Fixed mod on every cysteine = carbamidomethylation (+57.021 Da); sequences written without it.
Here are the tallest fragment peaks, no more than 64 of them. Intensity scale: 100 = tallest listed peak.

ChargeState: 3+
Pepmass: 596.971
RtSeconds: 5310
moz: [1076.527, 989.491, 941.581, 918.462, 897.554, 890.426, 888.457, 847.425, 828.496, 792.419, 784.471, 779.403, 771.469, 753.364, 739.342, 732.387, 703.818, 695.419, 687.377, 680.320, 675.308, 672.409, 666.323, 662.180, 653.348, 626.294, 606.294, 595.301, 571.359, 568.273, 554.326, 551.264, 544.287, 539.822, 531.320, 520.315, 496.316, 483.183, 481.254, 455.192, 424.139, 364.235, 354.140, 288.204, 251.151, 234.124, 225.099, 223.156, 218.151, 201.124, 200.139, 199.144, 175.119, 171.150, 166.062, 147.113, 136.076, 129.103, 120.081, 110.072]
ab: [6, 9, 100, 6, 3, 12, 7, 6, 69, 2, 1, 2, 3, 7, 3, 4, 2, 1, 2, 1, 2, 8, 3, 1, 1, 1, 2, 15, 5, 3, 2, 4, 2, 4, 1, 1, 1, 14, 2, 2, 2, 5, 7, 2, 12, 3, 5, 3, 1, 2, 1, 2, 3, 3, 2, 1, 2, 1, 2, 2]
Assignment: VVIAGSGSEVHFCVEAK
Match probability: 0.90
Molecular formula: C78H125N21O25S; Share of listed intensity explained: 14%; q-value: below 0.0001; Observed mass: 1787.891 Da; Order not shown by the fragments: S6-E9, C13-E15
Labelled peaks:
147.113 y1
218.151 y2
606.294 y5
753.364 y6
890.426 y7
989.491 y8
675.308 y12++
703.818 y13++
739.342 y14++
199.144 b2
129.103 y1-H2O
200.139 y2-H2O
201.124 y2-NH3
551.264 y9-NH3++
171.150 a2
110.072 imm. H
120.081 imm. F

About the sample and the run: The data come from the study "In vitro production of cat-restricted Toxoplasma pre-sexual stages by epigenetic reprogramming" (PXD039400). The study's record names Homo sapiens and Toxoplasma gondii RH. Recorded for this sample: strain: RH AP2XII-1 mAID / AP2XI-2 mAID; material: infected human foreskin fibroblast cells; genotype: AP2XII-1 and AP2XI-2 conditional double knockdown (auxin-inducible degron); treatment: indole-3-acetic acid (AP2 depletion); time: 48 h; medium: DMEM with 10% fetal bovine serum. Enzyme used for proteolysis: trypsin. Spectra were acquired on Q Exactive HF.